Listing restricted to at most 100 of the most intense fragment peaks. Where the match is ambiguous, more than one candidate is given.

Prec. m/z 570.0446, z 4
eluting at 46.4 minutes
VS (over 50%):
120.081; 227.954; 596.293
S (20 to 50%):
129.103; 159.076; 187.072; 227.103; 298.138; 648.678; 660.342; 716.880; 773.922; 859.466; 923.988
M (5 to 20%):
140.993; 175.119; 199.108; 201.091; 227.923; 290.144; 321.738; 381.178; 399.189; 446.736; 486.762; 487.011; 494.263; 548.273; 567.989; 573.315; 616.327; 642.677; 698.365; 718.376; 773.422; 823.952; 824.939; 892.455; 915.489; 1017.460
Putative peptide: DAFPEATIIKPSDIFGREDR
Match confidence: 0.99
Modifications: none
Chemical formula: C101H157N27O33
Monoisotopic mass: 2276.1437 Da
Mass error: +2.4 ppm
Matched intensity: 71%
Backbone bonds with an ion: 12 of 19
Organism: Heterocephalus glaber
Observed mass: 2276.149 Da
Identified fragments:
- 120.081: F immonium
- 596.293: y10 2+
- 716.880: y12 2+
- 859.466: y15 2+
- 660.342: y11 2+
- 648.678: y17 3+
- 159.076: a2
- 187.072: b2
- 923.988: y16 2+
- 227.103: internal PE
- 298.138: internal PEA
- 823.952: y14 2+
- 175.119: y1
- 446.736: y7 2+
- 399.189: internal PEAT
- 573.315: y15 3+
- 486.762: y17 4+
- 487.011: y17 4+ 13C
- 773.422: y13 2+
- 199.108: internal PE-CO
- 616.327: y16 3+
- 892.455: y7
- 201.091: y3-H2O 2+
- 290.144: y2

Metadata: Organisms in this study: Mus musculus and Heterocephalus glaber. Sample conditions: extract: in-gel tryptic digest. enzyme=trypsin. Instrument: Orbitrap Exploris 480, HCD.